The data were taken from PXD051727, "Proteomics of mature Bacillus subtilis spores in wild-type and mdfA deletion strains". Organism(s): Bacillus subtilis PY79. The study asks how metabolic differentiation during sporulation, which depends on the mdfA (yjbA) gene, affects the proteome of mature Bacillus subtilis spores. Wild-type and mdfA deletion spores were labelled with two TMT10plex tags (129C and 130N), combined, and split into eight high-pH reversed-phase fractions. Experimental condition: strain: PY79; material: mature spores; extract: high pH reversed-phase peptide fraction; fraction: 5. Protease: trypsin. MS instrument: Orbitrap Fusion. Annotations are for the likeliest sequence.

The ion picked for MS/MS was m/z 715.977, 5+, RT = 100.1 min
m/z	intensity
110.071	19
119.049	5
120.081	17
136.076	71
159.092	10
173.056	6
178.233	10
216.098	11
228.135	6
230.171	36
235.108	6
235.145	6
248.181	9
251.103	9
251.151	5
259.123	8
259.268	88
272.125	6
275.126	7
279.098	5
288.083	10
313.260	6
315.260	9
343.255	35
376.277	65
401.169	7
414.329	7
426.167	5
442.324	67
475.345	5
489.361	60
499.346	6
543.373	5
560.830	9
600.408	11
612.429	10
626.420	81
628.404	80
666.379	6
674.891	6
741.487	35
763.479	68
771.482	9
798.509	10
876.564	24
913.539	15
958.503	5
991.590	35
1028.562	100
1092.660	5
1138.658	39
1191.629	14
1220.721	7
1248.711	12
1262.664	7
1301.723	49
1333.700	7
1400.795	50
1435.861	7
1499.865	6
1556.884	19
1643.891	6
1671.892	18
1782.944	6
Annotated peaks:
mz,ion
376.277,y1 +K[TMT6plex]
489.361,y2 +I
626.420,y3 +H
763.479,y4 +H
876.564,y5 +I
991.590,y6 +N[Deamidated]
1138.658,y7 +F
1301.723,y8 +Y
1400.795,y9 +V
1499.865,y10 +V
1556.884,y11 +G
343.255,b1 +[TMT6plex]-L
442.324,b2 +V
628.404,b3 +W
741.487,b4 +L
798.509,b5 +G
913.539,b6 +D
1028.562,b7 +D
1191.629,b8 +Y
1262.664,b9 +A
1333.700,b10 +A
1782.944,y13-H2O
315.260,a1
414.329,a2
600.408,a3
173.056,internal GD
216.098,internal NT
228.135,internal LN
235.108,internal YA
251.103,internal DY-CO
251.151,internal IH
272.125,internal DGV
275.126,internal HH
279.098,internal DY
288.083,internal GDD
401.169,internal LGDD
426.167,internal YFN[Deamidated]
110.071,imm. H
120.081,imm. F
136.076,imm. Y
159.092,imm. W
230.171,whole tag
Candidate sequences:
- [TMT6plex]-LVWLGDDYAALNTNEDGVVYFN[Deamidated]IHHIK[TMT6plex] | confident
Modified residues: a TMT 6/10/11-plex tag on the N-terminus, deamidation on N22 and a TMT 6/10/11-plex tag on K27
Matched intensity: 82%
Bonds covered: 21 of 26
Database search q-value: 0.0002
Source protein: Spore coat protein B (cotB, P07789)